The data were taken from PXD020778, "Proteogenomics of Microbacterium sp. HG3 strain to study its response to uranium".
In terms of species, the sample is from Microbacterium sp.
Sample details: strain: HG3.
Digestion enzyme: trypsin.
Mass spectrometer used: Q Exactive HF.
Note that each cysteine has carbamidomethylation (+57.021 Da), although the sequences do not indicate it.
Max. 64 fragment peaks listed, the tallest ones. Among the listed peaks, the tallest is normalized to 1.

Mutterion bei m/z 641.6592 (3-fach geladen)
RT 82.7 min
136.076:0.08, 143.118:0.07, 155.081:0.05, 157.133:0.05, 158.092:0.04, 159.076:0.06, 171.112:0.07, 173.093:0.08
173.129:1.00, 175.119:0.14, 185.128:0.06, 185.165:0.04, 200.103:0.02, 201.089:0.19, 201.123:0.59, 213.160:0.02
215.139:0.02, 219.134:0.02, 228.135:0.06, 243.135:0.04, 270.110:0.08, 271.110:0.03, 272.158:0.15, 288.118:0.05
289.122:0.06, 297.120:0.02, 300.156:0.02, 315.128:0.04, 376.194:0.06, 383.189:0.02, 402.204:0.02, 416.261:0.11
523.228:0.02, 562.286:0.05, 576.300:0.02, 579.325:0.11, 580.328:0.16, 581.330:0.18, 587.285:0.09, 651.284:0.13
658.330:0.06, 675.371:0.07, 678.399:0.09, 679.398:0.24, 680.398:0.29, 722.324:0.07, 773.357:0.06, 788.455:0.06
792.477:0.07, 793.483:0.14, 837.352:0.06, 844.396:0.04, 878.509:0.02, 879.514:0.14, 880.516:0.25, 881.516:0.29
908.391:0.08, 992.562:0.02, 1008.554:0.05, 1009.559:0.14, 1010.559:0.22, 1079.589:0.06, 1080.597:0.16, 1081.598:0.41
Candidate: LGLEYVIVQADAGAM[+15.9949]GGSR (0.90)
Formula: C82H135N23O28S | Precursor mass error: -0.5 ppm | Bonds covered: 11 of 18 | Measured neutral mass: 1921.956 Da
Identified fragments: 136.076 imm. Y; 143.118 a2; 158.092 y1-17; 171.112 b2; 175.119 y1; 289.122 y6-17^2; 376.194 y4; 523.228 y5; 576.300 b5; 587.285 y7-64; 651.284 y7; 658.330 y8-64; 675.371 b6; 722.324 y8; 773.357 y9-64; 788.455 b7; 837.352 y9; 908.391 y10